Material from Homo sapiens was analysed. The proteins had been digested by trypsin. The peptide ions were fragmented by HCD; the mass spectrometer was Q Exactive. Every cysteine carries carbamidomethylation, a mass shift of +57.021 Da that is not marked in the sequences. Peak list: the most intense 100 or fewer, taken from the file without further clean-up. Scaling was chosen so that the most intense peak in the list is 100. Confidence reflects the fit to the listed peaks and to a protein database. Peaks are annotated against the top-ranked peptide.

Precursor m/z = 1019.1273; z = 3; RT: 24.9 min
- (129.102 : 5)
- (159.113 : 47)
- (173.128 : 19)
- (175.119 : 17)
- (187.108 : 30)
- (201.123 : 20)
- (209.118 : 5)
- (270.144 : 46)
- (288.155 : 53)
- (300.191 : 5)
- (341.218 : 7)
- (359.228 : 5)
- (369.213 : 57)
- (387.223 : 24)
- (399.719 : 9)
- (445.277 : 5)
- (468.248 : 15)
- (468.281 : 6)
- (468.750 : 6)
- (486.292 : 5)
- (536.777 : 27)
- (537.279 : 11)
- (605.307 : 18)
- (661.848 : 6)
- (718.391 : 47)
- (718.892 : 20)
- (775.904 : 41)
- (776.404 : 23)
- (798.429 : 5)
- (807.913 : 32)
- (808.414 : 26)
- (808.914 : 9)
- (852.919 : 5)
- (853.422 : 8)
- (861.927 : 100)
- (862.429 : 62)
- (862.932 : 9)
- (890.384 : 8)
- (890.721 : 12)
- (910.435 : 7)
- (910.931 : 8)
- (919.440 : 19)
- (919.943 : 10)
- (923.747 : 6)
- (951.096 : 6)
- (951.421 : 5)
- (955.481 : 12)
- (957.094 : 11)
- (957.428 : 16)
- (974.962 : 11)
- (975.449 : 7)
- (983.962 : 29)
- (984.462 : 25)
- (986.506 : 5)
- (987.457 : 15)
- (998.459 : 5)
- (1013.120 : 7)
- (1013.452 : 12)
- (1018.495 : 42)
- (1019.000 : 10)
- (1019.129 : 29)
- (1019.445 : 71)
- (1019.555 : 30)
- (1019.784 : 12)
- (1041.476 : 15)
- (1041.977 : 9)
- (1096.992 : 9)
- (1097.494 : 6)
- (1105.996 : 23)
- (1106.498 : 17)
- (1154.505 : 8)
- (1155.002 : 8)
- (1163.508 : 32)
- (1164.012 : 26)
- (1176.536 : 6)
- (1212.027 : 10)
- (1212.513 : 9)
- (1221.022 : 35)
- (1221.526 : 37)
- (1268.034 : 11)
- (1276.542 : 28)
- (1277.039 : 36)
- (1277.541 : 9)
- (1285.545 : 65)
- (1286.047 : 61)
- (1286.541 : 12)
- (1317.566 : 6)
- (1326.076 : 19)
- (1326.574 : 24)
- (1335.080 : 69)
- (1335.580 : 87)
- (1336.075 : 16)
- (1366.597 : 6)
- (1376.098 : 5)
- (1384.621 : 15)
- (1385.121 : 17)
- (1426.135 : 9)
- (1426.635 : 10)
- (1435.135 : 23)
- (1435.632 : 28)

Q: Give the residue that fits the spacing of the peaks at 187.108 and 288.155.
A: Gap 101.047: threonine (T), residue mass 101.048.

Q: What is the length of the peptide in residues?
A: Peptide length = 27 residues.

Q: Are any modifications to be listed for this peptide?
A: Nope.

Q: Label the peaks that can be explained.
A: y1+ at 175.119, y7+ at 798.429, y7++ at 399.719, y8++ at 468.248, y9++ at 536.777, y10++ at 605.307, y11++ at 661.848, y12++ at 718.391, y13++ at 775.904, y15++ at 861.927, y16++ at 919.440, y17++ at 983.962, y18++ at 1041.476, y19++ at 1105.996, y20++ at 1163.508, y21++ at 1221.022, y22++ at 1285.545, y23++ at 1335.080, y24++ at 1384.621, y25++ at 1435.135, y25+++ at 957.094, b2+ at 187.108, b3+ at 288.155, b4+ at 387.223, b5+ at 486.292, y15-H2O++ at 852.919, y15-NH3++ at 853.422, y16-H2O++ at 910.435, y17-H2O++ at 974.962, y17-NH3++ at 975.449, y19-H2O++ at 1096.992, y20-H2O++ at 1154.505, y21-H2O++ at 1212.027, y21-NH3++ at 1212.513, y22-H2O++ at 1276.542, y23-H2O++ at 1326.076, y24-NH3++ at 1376.098, y25-H2O++ at 1426.135, b3-H2O+ at 270.144, b4-H2O+ at 369.213, b5-H2O+ at 468.281, a2+ at 159.113, a4+ at 359.228, parent-H2O+++ at 1013.120, parent+++ at 1019.129, int. VT-CO at 173.128, int. VT at 201.123, int. VTV at 300.191, y8++ isotope at 468.750, y9++ isotope at 537.279, y12++ isotope at 718.892, y13++ isotope at 776.404, y15++ isotope at 862.429, y15++ 2nd isotope at 862.932, y16-H2O++ isotope at 910.931, y16++ isotope at 919.943, y25+++ isotope at 957.428, y17++ isotope at 984.462, parent-H2O+++ isotope at 1013.452, y18++ isotope at 1041.977, y19-H2O++ isotope at 1097.494, y19++ isotope at 1106.498, y20-H2O++ isotope at 1155.002, y20++ isotope at 1164.012, y21++ isotope at 1221.526, y22-H2O++ isotope at 1277.039, y22-H2O++ 2nd isotope at 1277.541, y22++ isotope at 1286.047, y22++ 2nd isotope at 1286.541, y23-H2O++ isotope at 1326.574, y23++ isotope at 1335.580, y23++ 2nd isotope at 1336.075, y24++ isotope at 1385.121, y25-H2O++ isotope at 1426.635, y25++ isotope at 1435.632

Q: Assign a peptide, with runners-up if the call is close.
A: SVTVVEDDEDEDGDDLLHHHHVSGSRR
Conf.: 99%